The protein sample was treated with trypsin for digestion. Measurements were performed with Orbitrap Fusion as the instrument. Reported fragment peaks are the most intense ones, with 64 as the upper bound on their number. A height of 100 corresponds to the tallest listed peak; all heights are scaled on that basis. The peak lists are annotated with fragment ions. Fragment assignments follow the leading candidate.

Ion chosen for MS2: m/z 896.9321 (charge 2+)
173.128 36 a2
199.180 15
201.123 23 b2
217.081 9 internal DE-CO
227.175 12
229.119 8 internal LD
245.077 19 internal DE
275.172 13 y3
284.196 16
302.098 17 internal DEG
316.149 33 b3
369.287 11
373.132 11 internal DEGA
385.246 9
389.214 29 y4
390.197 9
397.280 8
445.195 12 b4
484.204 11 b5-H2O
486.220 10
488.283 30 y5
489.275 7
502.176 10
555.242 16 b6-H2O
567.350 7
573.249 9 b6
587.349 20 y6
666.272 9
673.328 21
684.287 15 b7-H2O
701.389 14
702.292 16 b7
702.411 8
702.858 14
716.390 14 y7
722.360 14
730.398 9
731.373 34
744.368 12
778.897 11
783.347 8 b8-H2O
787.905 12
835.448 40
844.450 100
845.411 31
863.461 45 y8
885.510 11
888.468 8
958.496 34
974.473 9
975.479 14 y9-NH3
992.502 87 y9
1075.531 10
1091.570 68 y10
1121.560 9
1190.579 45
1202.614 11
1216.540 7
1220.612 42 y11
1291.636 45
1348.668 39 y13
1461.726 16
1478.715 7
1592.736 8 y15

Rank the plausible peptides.
SLDEGAEVEFEVVNGAK [99%]

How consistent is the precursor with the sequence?
The error is -1.7 ppm relative to the theoretical m/z of 896.9336.

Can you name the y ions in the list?
y3, y4, y5, y6, y7, y8, y9, y10, y11, y13 and y15.